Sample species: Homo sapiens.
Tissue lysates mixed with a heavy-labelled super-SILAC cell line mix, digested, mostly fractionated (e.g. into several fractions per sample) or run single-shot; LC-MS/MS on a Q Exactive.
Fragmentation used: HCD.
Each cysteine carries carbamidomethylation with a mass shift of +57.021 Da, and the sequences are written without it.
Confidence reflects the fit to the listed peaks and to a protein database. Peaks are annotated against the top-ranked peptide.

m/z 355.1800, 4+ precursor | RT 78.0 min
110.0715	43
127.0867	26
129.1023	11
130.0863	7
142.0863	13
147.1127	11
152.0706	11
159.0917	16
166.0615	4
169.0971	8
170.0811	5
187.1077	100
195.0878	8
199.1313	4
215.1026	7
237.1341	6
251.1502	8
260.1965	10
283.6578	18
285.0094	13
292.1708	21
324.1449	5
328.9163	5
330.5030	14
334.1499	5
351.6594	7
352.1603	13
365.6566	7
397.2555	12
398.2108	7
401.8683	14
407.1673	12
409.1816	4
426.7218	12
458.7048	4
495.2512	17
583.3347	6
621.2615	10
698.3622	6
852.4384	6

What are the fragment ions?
[(147.1127, "y1"), (260.1965, "y2"), (397.2555, "y3"), (199.1313, "y3²⁺"), (583.3347, "y4"), (292.1708, "y4²⁺"), (698.3622, "y5"), (398.2108, "y6²⁺"), (852.4384, "y7"), (426.7218, "y7²⁺"), (495.2512, "y8²⁺"), (330.5030, "y8³⁺"), (401.8683, "y10³⁺"), (215.1026, "b2"), (129.1023, "y1-H2O"), (130.0863, "y1-NH3"), (283.6578, "y4-NH3²⁺"), (351.6594, "b7-H2O²⁺"), (409.1816, "b8-H2O²⁺"), (187.1077, "a2"), (195.0878, "int(HG)"), (237.1341, "int(VH)"), (251.1502, "int(HL)"), (324.1449, "int(WH)"), (352.1603, "int(DVH)"), (407.1673, "int(HGPD)"), (110.0715, "imm H"), (159.0917, "imm W")]

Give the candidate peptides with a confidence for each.
  DVDVHGPDWHLK | 0.90